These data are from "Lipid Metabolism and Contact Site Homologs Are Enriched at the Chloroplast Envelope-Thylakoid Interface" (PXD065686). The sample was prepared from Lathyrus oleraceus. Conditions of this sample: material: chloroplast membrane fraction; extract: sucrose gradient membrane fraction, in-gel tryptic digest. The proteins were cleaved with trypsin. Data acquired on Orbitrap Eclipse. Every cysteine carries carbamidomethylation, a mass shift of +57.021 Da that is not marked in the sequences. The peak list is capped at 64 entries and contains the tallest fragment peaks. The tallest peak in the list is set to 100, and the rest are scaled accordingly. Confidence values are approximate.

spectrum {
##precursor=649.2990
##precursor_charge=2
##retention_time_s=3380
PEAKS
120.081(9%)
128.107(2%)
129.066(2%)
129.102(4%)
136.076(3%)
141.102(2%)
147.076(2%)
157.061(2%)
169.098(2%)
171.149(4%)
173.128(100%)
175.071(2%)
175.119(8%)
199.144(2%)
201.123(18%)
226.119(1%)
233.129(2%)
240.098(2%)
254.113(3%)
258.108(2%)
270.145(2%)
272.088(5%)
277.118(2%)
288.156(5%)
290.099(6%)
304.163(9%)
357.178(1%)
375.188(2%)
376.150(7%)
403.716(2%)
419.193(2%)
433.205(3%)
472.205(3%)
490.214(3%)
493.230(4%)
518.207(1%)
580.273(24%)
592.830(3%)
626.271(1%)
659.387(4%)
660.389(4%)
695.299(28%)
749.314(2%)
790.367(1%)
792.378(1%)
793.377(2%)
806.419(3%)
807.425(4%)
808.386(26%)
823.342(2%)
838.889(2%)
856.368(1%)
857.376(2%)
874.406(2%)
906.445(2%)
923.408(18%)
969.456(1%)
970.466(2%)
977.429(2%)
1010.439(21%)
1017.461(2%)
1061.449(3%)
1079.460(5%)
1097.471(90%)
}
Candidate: SISSDIDFEER (confident)
Modifications: none
Chemical formula: C54H84N14O23
Bond coverage: 9 of 10
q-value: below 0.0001
Source protein: Uncharacterized protein (KIW84_076871, A0A9D5A003)
Observed mass: 1296.583 Da
Fragment ions: 175.119 y1 | 304.163 y2 | 433.205 y3 | 580.273 y4 | 695.299 y5 | 808.386 y6 | 923.408 y7 | 1010.439 y8 | 1097.471 y9 | 201.123 b2 | 288.156 b3 | 375.188 b4 | 490.214 b5 | 790.367 y6-H2O | 1079.460 y9-H2O | 270.145 b3-H2O | 357.178 b4-H2O | 472.205 b5-H2O | 173.128 a2 | 147.076 internal SS-CO | 157.061 internal SS-H2O | 175.071 internal SS | 272.088 internal SSD-H2O | 277.118 internal FE | 290.099 internal SSD | 120.081 imm(F)
Probable co-eluting peptide: IREIFM[Oxidation]PALSSTM[Oxidation]TEGK (3+, m/z 648.33): 659.387 b5 | 806.419 b6 | 856.368 y8 | 969.456 y9